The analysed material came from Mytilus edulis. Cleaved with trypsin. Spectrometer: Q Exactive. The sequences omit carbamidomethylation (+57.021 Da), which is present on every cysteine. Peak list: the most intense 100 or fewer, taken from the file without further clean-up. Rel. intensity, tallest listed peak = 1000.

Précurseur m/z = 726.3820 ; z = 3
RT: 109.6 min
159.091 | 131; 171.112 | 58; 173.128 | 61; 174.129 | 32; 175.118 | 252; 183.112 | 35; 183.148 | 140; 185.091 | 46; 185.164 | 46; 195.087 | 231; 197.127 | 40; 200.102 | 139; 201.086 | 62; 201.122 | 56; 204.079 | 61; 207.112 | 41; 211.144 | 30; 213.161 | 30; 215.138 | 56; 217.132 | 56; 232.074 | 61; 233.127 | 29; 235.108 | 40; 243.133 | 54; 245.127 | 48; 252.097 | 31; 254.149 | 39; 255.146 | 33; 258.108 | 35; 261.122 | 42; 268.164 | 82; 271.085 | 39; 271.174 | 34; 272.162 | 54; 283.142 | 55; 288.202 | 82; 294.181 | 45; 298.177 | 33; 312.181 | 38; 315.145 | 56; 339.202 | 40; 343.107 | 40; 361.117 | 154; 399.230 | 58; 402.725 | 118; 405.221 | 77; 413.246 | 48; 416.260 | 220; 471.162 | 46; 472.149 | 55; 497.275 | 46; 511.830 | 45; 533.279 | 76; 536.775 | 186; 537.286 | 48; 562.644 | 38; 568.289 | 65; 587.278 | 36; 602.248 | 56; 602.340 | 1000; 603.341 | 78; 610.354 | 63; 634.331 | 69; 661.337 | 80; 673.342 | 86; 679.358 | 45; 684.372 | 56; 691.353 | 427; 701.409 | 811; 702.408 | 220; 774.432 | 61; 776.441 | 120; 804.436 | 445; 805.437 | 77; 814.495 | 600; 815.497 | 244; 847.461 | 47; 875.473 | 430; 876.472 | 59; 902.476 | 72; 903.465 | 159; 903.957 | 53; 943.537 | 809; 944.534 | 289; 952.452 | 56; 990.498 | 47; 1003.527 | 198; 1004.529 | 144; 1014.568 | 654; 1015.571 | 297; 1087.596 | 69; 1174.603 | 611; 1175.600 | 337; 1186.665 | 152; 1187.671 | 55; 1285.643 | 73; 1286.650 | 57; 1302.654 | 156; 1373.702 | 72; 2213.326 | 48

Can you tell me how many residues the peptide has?
The peptide has 20 residues.

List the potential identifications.
GHPIGATGLAQCAELVWQLR - 99%

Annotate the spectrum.
imm(W) at 159.091; int(IG) at 171.112; y1 at 175.118; int(PI-CO) at 183.148; int(LV-CO) at 185.164; b2 at 195.087; int(AQ) at 200.102; int(AE) at 201.086; int(CA-CO) at 204.079; int(PI) at 211.144; int(LV) at 213.161; int(EL-CO) at 215.138; int(CA) at 232.074; int(EL) at 243.133; int(TGL-H2O) at 254.149; int(PIG) at 268.164; y2-NH3 at 271.174; int(TGL) at 272.162; y2 at 288.202; int(WQ) at 315.145; int(PIGA) at 339.202; int(CAE-H2O) at 343.107; int(CAE) at 361.117; y3-NH3 at 399.230; b9(2+) at 402.725; b4 at 405.221; y3 at 416.260; b6 at 533.279; y4 at 602.340; y4 iso1 at 603.341; b7 at 634.331; b8-H2O at 673.342; y5-NH3 at 684.372; b8 at 691.353; y5 at 701.409; y5 iso1 at 702.408; a9 at 776.441; b9 at 804.436; b9 iso1 at 805.437; y6 at 814.495; y6 iso1 at 815.497; b10 at 875.473; b10 iso1 at 876.472; y7 at 943.537; y7 iso1 at 944.534; b11 at 1003.527; b11 iso1 at 1004.529; y8 at 1014.568; y8 iso1 at 1015.571; y9 at 1174.603; y9 iso1 at 1175.600; y10-NH3 at 1285.643; y10-NH3 iso1 at 1286.650; y10 at 1302.654; y11 at 1373.702

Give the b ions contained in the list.
b2, b4, b6, b7, b8, b9, b10 and b11.

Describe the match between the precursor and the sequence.
Compared with the calculated m/z (726.3810), the error amounts to +1.4 ppm.

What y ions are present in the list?
y1, y2, y3, y4, y5, y6, y7, y8, y9, y10 and y11.

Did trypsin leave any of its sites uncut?
No missed sites.